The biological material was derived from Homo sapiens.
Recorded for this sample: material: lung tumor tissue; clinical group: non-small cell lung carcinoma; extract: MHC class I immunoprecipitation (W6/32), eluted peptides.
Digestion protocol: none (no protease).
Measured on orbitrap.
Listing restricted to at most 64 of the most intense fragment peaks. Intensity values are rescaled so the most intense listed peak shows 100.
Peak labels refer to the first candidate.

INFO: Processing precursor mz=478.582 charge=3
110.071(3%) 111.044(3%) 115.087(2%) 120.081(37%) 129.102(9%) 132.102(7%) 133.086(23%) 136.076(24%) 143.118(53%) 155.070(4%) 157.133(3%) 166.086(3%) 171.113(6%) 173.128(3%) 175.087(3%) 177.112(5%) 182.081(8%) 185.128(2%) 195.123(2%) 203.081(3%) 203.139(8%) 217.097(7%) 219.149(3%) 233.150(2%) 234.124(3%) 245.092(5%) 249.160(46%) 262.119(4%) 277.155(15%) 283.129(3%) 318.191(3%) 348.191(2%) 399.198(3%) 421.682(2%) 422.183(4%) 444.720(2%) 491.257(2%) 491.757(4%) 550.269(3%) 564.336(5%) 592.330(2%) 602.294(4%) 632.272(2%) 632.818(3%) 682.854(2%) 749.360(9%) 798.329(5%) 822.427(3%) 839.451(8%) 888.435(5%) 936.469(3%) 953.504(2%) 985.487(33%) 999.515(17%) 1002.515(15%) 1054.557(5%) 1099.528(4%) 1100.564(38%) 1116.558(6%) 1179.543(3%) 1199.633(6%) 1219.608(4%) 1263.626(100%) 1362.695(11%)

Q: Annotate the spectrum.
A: 1263.626 (y9+); 143.118 (a2+); 120.081 (Imm-F); 985.487 (y7-NH3+); 136.076 (Imm-Y); 1002.515 (y7+); 1362.695 (y10+); 749.360 (y5+); 182.081 (y1+); 1116.558 (y8+); 171.113 (b2+); 888.435 (y6-NH3+); 1099.528 (y8-NH3+); 602.294 (y4+); 262.119 (internal FN); 283.129 (y2+); 234.124 (internal FN-CO); 550.269 (y8-NH3++); 444.720 (y6-NH3++)

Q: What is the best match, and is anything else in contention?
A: AVFNPRFYRTY (confidence 99%)